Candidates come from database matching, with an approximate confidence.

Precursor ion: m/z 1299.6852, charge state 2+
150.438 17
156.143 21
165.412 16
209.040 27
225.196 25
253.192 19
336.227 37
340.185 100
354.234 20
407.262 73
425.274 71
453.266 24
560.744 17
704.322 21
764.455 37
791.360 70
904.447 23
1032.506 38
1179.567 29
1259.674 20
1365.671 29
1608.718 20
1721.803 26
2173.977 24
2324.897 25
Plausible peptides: {"(+26)-LLTAPELILDQWFQLSSSGPNSR": "90%"}
Calculated monoisotopic mass: 2597.3490 Da; Cleavages seen: 12 of 22; Protein's organism: Homo sapiens; Neutral mass: 2597.356 Da
Matched peaks: 225.196 -> a2+ | 253.192 -> b2+ | 336.227 -> b3-H2O+ | 340.185 -> internal PEL | 354.234 -> b3+ | 407.262 -> b4-H2O+ | 425.274 -> b4+ | 453.266 -> internal PELI | 704.322 -> y7+ | 764.455 -> b7+ | 791.360 -> y8+ | 904.447 -> y9+ | 1032.506 -> y10+ | 1179.567 -> y11+ | 1365.671 -> y12+ | 1608.718 -> y14+ | 1721.803 -> y15+

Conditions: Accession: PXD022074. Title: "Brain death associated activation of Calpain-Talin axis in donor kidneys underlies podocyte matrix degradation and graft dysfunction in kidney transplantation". The sample was sourced from Homo sapiens. Conditions of this sample: run type: fraction series; material: kidney cortex biopsy, pooled; fraction: gel slice 06. Enzyme used for proteolysis: trypsin. Data were collected on Q Exactive HF.